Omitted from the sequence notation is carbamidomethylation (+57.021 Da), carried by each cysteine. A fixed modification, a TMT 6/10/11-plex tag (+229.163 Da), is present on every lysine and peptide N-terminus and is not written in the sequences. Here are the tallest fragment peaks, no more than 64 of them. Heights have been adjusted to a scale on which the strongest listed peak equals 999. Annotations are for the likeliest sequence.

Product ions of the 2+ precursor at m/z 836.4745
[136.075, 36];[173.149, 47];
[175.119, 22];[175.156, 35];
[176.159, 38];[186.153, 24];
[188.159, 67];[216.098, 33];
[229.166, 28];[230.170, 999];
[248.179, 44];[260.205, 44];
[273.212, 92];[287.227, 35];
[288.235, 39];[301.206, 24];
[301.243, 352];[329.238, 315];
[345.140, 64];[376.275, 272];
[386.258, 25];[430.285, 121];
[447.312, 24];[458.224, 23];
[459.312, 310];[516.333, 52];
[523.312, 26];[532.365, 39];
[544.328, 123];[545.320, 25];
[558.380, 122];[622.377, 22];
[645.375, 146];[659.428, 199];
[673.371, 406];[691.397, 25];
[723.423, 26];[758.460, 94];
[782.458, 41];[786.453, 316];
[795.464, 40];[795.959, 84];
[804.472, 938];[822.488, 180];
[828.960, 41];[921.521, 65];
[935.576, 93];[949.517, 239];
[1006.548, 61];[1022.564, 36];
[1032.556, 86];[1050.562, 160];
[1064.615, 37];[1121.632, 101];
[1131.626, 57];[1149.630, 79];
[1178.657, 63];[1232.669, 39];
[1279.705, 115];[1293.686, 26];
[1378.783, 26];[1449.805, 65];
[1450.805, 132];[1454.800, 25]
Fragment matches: 376.28 is y1 +K, 523.31 is y2 +M(ox), 622.38 is y3 +V, 723.42 is y4 +T, 329.24 is b1 +V, 430.29 is b2 +T, 544.33 is b3 +N, 673.37 is b4 +E, 786.45 is b5 +L, 949.52 is b6 +Y, 1050.56 is b7 +T, 1149.63 is b8 +V, 459.31 is y2-CH4SO, 558.38 is y3-CH4SO, 659.43 is y4-CH4SO, 822.49 is y5-CH4SO, 935.58 is y6-CH4SO, 1064.62 is y7-CH4SO, 1178.66 is y8-CH4SO, 1279.71 is y9-CH4SO, 1032.56 is b7-H2O, 1131.63 is b8-H2O, 1232.67 is b9-CH4SO, 301.24 is a1, 516.33 is a3, 645.38 is a4, 758.46 is a5, 921.52 is a6, 1022.56 is a7, 1121.63 is a8, 804.47 is precursor-CH4SO++, 345.14 is int TNE, 458.22 is int TNEL, 136.08 is immonium Y, 230.17 is whole tag
Assignment: VTNELYTVM(ox)K
Match probability: 0.99
Mods: oxidation on M9
Formula: C69[13C]8H128N14[15N]2O22S
Order taken from the database: none

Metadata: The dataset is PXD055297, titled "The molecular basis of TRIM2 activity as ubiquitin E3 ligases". Organisms in this study: Homo sapiens and Mus musculus. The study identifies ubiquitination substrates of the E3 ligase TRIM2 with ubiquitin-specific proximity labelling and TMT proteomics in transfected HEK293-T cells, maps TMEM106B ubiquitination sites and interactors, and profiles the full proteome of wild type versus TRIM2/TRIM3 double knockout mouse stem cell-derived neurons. Conditions of this sample: method: TMT isobaric labelling, high pH reversed-phase fractionation, nanoLC-MS/MS DDA; fraction: fraction 3. The peptides result from digestion with trypsin. Spectra were acquired by HCD fragmentation.